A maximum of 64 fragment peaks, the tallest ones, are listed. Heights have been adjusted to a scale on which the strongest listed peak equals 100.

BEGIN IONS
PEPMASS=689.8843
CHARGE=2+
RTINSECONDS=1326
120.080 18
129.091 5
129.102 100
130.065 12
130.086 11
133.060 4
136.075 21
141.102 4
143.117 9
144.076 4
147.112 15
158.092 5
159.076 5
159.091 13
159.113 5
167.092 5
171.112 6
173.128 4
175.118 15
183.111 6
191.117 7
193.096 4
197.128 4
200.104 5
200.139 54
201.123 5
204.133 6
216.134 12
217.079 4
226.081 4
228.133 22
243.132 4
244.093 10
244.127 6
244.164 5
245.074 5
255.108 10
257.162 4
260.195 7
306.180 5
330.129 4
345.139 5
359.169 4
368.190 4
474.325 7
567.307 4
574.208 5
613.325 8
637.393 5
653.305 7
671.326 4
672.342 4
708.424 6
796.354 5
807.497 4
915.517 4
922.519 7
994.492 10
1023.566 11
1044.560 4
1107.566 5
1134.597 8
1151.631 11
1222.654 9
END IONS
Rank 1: [Carbamidomethyl]-VAQTDVAYTLIK - strong
PTMs: carbamidomethylation on the N-terminus
Molecular formula: C62H103N15O20
Theoretical neutral mass: 1377.7504 Da
Precursor mass error: +2.7 ppm
Bonds covered: 10 of 11
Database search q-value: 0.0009
Identified fragments: 147.112 (y1 +K), 260.195 (y2 +I), 474.325 (y4 +TL), 637.393 (y5 +Y), 708.424 (y6 +A), 807.497 (y7 +V), 922.519 (y8 +D), 1023.566 (y9 +T), 1151.631 (y10 +Q), 1222.654 (y11 +A), 228.133 (b2 +[Carbamidomethyl]-VA), 671.326 (b6), 130.086 (y1-NH3), 1134.597 (y10-NH3), 567.307 (y10-H2O++), 129.102 (a1), 200.139 (a2), 143.117 (internal VA-CO), 171.112 (internal VA), 217.079 (internal TD), 345.139 (internal QTD), 136.075 (imm. Y)

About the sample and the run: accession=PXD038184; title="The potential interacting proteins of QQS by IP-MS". The origin of the sample is Arabidopsis thaliana. The proteins underwent trypsin digestion. Precursors were fragmented using HCD; instrument: LTQ.